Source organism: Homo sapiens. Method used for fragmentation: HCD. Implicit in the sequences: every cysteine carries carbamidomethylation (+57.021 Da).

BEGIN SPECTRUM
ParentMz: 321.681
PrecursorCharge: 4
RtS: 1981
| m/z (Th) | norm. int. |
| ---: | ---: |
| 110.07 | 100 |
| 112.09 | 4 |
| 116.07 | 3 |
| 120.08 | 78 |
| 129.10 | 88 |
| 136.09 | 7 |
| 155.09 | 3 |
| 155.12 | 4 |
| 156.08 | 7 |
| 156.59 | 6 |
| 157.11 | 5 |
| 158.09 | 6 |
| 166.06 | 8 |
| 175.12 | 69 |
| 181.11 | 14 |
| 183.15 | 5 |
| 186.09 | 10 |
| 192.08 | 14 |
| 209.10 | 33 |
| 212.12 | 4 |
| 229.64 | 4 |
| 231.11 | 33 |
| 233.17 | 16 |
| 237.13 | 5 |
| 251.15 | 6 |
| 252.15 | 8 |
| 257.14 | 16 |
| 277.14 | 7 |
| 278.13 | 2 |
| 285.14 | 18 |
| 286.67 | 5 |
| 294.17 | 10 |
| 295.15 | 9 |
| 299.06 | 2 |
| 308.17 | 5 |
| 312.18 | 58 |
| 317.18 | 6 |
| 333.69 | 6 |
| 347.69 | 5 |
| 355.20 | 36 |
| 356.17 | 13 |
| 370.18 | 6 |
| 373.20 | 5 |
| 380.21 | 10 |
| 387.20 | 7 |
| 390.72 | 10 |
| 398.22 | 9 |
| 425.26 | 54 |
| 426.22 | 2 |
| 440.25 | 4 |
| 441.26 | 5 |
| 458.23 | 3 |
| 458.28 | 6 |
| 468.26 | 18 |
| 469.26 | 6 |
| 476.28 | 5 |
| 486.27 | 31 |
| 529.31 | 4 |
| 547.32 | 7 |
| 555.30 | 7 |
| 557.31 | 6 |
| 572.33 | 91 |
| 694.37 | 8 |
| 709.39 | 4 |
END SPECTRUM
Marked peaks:
* 110.07 = Imm-H
* 112.09 = Imm-R-NH3
* 120.08 = Imm-F
* 156.59 = y2(2+)
* 157.11 = y1-H2O
* 158.09 = y1-NH3
* 175.12 = y1
* 181.11 = int. AH-CO
* 209.10 = int. AH
* 237.13 = y5(3+)
* 251.15 = int. IH
* 257.14 = int. HF-CO
* 285.14 = int. HF
* 286.67 = y4(2+)
* 294.17 = y2-H2O
* 295.15 = y2-NH3
* 308.17 = int. VAH
* 312.18 = y2
* 317.18 = precursor-H2O(4+)
* 347.69 = b6-H2O(2+)
* 355.20 = y5(2+)
* 356.17 = int. AHF
* 387.20 = b3-H2O
* 390.72 = y6(2+)
* 398.22 = int. HFI
* 425.26 = y3
* 440.25 = y7(2+)
* 469.26 = int. AHFI
* 486.27 = b4-H2O
* 555.30 = b9(2+)
* 557.31 = b5-H2O
* 572.33 = y4
* 694.37 = b6-H2O
* 709.39 = y5
Likeliest peptide: FQ(+0.98)KVAHFIHR
Chance of being right: 0.98
Modifications: deamidation on Q2; Elemental formula: C61H90N18O13; Matched intensity: 71%; From protein: Serine hydroxymethyltransferase, cytosolic (SHMT1, P34896); Residues: 418-427